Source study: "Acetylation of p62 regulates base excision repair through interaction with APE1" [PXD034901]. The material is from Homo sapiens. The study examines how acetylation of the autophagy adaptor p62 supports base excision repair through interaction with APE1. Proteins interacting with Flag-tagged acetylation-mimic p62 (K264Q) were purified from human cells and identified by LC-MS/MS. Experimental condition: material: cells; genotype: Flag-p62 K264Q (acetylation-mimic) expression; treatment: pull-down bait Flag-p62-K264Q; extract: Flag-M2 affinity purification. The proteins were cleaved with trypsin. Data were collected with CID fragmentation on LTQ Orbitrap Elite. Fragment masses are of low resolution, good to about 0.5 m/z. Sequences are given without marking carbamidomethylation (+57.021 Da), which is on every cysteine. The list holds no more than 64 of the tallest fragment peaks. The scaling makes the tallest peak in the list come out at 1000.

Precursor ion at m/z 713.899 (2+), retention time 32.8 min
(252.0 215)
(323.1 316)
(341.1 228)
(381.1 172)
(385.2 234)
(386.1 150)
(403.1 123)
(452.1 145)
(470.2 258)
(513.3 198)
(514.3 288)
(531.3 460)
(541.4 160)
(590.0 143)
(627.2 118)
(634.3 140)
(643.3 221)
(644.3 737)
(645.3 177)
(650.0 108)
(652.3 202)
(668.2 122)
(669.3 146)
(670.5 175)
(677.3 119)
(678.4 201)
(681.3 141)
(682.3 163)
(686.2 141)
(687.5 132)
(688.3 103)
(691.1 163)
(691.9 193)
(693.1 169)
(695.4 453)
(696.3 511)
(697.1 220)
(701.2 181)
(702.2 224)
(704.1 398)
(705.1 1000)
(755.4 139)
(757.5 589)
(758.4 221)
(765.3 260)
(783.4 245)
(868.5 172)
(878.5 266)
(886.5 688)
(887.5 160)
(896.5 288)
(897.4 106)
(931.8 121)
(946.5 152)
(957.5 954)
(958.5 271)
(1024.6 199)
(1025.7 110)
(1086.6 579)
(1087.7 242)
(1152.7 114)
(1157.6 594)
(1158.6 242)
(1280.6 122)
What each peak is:
403.1	y3
531.3	y4
644.3	y5
757.5	y6
886.5	y7
957.5	y8
1086.6	y9
1157.6	y10
341.1	b3
470.2	b4
541.4	b5
783.4	b7
896.5	b8
1024.6	b9
1152.7	b10
1280.6	b11
385.2	y3-H2O
514.3	y4-NH3
323.1	b3-H2O
452.1	b4-H2O
652.3	b6-H2O
878.5	b8-H2O
755.4	a7
513.3	a5 or y4-H2O
868.5	y7-H2O or a8
705.1	precursor-H2O(2+)
645.3	y5 M+1
758.4	y6 M+1
887.5	y7 M+1
897.4	b8 M+1
958.5	y8 M+1
1025.7	b9 M+1
1087.7	y9 M+1
1158.6	y10 M+1
Peptide: [Formyl]-LKAEAELLQQQK
Reliability: high, 85%
Not ruled out: something else (very low, 15%)
Molecular formula: C62H107N17O21
Theoretical neutral mass: 1425.7827 Da
Cleavages seen: 10 of 11
Neutral mass: 1425.783 Da